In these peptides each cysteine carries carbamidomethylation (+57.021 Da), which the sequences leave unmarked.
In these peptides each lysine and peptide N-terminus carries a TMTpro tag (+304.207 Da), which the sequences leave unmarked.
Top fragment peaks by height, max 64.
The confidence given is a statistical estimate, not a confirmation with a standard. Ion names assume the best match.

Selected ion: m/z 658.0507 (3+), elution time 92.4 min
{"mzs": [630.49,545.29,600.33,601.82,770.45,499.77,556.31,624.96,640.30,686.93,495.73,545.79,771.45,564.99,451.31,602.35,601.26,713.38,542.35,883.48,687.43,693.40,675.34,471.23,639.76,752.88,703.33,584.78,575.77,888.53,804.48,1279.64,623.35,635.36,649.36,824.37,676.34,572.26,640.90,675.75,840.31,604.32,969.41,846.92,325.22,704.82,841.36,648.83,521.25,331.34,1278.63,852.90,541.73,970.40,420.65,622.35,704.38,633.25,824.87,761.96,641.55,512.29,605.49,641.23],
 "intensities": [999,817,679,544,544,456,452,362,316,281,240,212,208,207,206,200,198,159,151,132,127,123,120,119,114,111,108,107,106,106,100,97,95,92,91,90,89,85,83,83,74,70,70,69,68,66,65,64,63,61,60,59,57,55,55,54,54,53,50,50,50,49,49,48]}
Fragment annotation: 600.33 (y5), 713.38 (y6 +L), 770.45 (y7 +G), 883.48 (y8 +L), 633.25 (b4), 545.29 (b8++), 601.82 (b9++ +L), 630.49 (b10++ +G), 686.93 (b11++ +L), 601.26 (y5 iso1), 771.45 (y7 iso1)
Interpretation: VTGAEDIVLGLPLTNR
Posterior probability: 90%
Cleavages seen: 5 of 15
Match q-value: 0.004
From protein: Siderophore biosynthesis non-ribosomal peptide synthetase modules (KY5_3423, A0A291Q9R1)
Location: 270-285
Organism: Streptomyces formicae
Order not shown by the fragments: V1-A4, E5-V8, P12-R16

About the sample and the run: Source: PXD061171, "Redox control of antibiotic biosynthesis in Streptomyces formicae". Organism(s): Streptomyces formicae. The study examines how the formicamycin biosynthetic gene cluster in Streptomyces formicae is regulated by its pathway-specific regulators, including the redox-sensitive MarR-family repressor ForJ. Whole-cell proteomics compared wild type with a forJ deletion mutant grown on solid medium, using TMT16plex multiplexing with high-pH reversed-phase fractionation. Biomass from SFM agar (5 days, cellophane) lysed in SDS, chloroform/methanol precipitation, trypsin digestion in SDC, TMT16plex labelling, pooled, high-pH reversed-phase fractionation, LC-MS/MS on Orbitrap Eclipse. The sample: material: whole-cell biomass; medium: SFM agar; time: 5 days growth. Digest: trypsin. Precursors were fragmented using CID; instrument: Orbitrap Eclipse. Fragment m/z values are accurate only to about 0.5.